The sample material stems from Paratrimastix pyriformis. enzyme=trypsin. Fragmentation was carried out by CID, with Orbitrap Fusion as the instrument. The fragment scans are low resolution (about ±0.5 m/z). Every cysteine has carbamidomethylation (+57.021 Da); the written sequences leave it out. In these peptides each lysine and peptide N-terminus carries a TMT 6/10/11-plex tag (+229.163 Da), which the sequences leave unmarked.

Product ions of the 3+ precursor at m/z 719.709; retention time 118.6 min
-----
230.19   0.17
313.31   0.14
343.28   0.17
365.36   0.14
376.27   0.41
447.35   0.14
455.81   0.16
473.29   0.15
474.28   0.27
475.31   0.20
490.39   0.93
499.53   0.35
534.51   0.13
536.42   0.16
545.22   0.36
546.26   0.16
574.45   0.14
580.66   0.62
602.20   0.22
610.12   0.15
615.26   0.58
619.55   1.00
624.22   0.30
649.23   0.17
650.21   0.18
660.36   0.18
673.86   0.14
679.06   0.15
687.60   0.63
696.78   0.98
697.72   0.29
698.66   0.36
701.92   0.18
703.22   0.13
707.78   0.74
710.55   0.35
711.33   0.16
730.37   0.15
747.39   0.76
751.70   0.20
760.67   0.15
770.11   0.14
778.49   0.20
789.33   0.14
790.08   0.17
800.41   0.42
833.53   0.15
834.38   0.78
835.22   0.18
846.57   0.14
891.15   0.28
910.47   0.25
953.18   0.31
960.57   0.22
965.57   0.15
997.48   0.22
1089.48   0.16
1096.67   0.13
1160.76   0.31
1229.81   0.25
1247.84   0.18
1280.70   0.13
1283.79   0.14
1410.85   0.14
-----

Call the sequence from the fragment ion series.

The 3+ precursor at m/z 719.709 corresponds to a neutral mass of 2156.105 Da.

For the y series, read from the C-terminus and start from water plus a proton (19.018):
y1 376.27: +357.25 = K(+229.16)
y2 490.39: +114.12 = N
y3 619.55: +129.16 = E
y4 747.39: +127.84 = Q
y5 910.47: +163.08 = Y
y6 997.48: +87.01 = S
Step from the final y ion to the whole peptide (MH+): 1159.63 = a gap, not read here

The b ions, taken from the N-terminus, build up from a proton (1.007):
b1 343.28: +342.27 = L/I with the terminal +229.16
b3 574.45: +231.17 = a gap that may be A + C(+57.02) (this step gives no order)
b4 687.60: +113.15 = L/I
b5 800.41: +112.81 = L/I
b6 960.57: +160.16 = C(+57.02)
b7 1089.48: +128.91 = E
b8 1160.76: +71.28 = A
b9 1247.84: +87.08 = S
b10 1410.85: +163.01 = Y

From these steps alone: L[gap 231.17]LLCEASYQENK. Leu and Ile weigh the same, so both are written L.

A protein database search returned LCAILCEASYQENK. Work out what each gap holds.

231.17 Da is C[Carbamidomethyl]A, whose residues add up to 231.068.
Its calculated mass is 2156.101 Da, and the precursor gives 2156.105.

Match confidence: high, 99%
Fragment assignments:
| m/z | ion |
|---|---|
| 619.55 | y3 |
| 696.78 | b10-H2O²⁺ |
| 490.39 | y2 |
| 834.38 | b12²⁺ |
| 747.39 | y4 |
| 687.60 | b4 |
| 580.66 | b8²⁺ |
| 615.26 | b9-H2O²⁺ |
| 800.41 | b5 |
| 376.27 | y1 |
| 545.22 | b7²⁺ |
| 499.53 | y6²⁺ |
| 1160.76 | b8 |
| 624.22 | b9²⁺ |
| 910.47 | y5 |
| 960.57 | b6 |
| 997.48 | y6 |
| 1247.84 | b9 |
| 343.28 | b1 |
| 536.42 | b7-H2O²⁺ |
| 455.81 | y5²⁺ |
| 1089.48 | b7 |
| 730.37 | y4-NH3 |
| 473.29 | y2-NH3 |
| 574.45 | b3 |
| 770.11 | b11²⁺ |
| 1410.85 | b10 |